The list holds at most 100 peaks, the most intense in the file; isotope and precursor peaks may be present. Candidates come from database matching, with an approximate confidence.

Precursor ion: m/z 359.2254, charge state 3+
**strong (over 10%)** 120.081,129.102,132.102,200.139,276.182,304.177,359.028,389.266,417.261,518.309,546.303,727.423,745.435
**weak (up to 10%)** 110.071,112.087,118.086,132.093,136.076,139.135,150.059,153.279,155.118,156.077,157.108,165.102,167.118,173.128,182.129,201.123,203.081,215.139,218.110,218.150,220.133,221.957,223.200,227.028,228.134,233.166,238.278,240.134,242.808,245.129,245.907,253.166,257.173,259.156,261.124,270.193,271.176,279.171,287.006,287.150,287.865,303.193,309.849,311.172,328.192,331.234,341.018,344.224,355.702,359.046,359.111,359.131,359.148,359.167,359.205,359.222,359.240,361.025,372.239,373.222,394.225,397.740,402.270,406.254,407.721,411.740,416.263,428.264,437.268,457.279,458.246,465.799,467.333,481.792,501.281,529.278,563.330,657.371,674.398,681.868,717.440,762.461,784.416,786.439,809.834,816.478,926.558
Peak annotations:
mz,ion
132.102,y1
331.234,y3
402.270,y4
304.177,b2
417.261,b3
546.303,b4
674.398,b5
745.435,b6
373.222,b6^2+
437.268,b7^2+
257.173,y5-17^2+
287.150,b2-17
529.278,b4-17
657.371,b5-17
727.423,b6-18
428.264,b7-18^2+
926.558,b8-18
276.182,a2
389.266,a3
518.309,a4
717.440,a6
271.176,AKA internal
457.279,EKAK internal
112.087,R-17 immonium
120.081,F immonium
Peptide candidates:
  RFLEKAKAL: high, 99%
Calculated mass: 1074.6550 Da
Mass error: -0.6 ppm
Matched intensity: 41%
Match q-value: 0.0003
Organism: Homo sapiens
Order taken from the database: R1-F2

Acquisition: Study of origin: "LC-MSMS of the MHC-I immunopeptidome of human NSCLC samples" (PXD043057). The material is from Homo sapiens. Recorded for this sample: material: lung tumor tissue; clinical group: non-small cell lung carcinoma; extract: MHC class I immunoprecipitation (W6/32), eluted peptides. The experiment did not involve protease digestion of the sample. What were the spectra measured on? orbitrap.